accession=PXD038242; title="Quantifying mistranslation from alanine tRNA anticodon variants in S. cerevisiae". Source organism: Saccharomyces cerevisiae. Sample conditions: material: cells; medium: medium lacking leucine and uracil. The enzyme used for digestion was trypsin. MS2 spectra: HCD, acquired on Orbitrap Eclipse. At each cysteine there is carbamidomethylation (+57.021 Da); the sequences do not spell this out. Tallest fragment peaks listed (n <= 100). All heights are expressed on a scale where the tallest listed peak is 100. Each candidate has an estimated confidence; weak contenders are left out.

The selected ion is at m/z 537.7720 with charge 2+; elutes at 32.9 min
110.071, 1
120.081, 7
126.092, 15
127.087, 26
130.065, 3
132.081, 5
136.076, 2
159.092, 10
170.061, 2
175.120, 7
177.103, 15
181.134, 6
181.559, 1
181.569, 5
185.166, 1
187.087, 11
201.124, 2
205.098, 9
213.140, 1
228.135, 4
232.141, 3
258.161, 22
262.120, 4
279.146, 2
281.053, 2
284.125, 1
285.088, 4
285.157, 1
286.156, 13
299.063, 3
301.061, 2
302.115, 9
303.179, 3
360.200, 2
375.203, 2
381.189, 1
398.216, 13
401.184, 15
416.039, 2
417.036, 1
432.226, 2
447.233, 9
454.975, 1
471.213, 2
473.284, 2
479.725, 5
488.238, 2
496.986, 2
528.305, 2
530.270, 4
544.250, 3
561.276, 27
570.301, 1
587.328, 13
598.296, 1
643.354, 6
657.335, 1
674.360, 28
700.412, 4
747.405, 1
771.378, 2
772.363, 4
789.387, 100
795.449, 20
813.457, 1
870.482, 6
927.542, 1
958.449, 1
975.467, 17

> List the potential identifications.
VWDINSQGR [near certain, 99%]

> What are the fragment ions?
789.387: y7, 674.360: y6, 561.276: y5, 258.161: a2, 975.467: y8, 401.184: b3, 286.156: b2, 159.092: immonium W, 447.233: y4, 302.115: WD internal, 175.120: y1, 479.725: y8-NH3 2+, 228.135: IN internal, 772.363: y7-NH3, 232.141: y2, 544.250: y5-NH3, 360.200: y3, 771.378: y7-H2O, 488.238: y8 2+, 657.335: y6-NH3, 958.449: y8-NH3

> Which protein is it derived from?
Ribosome assembly protein 4 (RSA4, P25382), residues 303 to 311.